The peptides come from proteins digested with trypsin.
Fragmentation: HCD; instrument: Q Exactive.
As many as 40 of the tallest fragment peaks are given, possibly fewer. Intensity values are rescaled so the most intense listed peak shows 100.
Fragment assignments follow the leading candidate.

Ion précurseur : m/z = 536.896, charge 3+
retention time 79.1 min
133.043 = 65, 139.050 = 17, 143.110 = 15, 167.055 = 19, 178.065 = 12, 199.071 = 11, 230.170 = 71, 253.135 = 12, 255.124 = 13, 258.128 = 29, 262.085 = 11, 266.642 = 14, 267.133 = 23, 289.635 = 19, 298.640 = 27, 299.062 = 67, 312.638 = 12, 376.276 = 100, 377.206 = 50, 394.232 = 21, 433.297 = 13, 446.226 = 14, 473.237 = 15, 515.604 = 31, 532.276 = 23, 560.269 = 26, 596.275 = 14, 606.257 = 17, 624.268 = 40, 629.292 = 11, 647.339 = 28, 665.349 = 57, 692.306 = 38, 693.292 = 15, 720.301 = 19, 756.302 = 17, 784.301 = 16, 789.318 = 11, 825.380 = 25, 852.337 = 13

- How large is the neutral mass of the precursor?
  1607.666 Da, obtained as 3 × (m/z − 1.00728).

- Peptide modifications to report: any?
  Affirmative: a TMT 6/10/11-plex tag on the N-terminus, oxidation on M1, carbamidomethylation on C2, carbamidomethylation on C4, carbamidomethylation on C5, carbamidomethylation on C7 and a TMT 6/10/11-plex tag on K8.

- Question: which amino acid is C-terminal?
  Lysine (K).

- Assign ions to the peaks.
  376.276 = y1 +K(+229.16), 665.349 = y3 +EC(+57.02), 825.380 = y4 +C(+57.02), 377.206 = b1 +(+229.16)-M(+15.99), 624.268 = b3 +C(+57.02)S, 784.301 = b4 +C(+57.02), 647.339 = y3-H2O, 473.237 = b2-CH4SO, 560.269 = b3-CH4SO, 606.257 = b3-H2O, 720.301 = b4-CH4SO, 596.275 = a3, 756.302 = a4, 133.043 = imm C(cam), 230.170 = tag ion

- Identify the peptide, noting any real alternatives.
  (+229.16)-M(+15.99)C(+57.02)SC(+57.02)C(+57.02)EC(+57.02)K(+229.16), probability 99%

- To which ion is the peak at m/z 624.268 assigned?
  It is b3 at m/z 624.268: the first 3 residues (MCS), charge 1+.

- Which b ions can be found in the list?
  b1, b3 and b4.